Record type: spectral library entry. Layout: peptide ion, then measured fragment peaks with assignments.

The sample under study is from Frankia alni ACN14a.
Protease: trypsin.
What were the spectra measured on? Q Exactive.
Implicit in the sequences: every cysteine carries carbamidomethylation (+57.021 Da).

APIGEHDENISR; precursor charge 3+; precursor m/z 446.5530
102.06 8 imm E
110.07 31 imm H
120.08 14
136.08 9
141.10 49 a2
149.04 14
167.06 13
169.10 31 b2
175.12 24 y1
183.15 64 internal PI-CO
211.14 11 internal PI
253.64 12
262.15 18 y2
267.64 9
324.13 8 internal GEH
325.15 17
342.02 8
343.02 8
359.03 29
360.03 62
361.03 65
375.24 8 y3
417.20 9
422.87 41 y11 3+
435.71 76 y7 2+
439.16 8 internal GEHD
489.28 23 y4
491.22 12 y8-H2O 2+
511.22 10
519.73 10 y9-H2O 2+
525.27 18
528.74 100 y9 2+
576.27 9 y10-H2O 2+
576.77 9 y10-NH3 2+
585.28 74 y10 2+
618.32 31 y5
633.81 13 y11 2+
733.35 50 y6
870.41 17 y7
1056.47 15 y9
Confidence: almost certain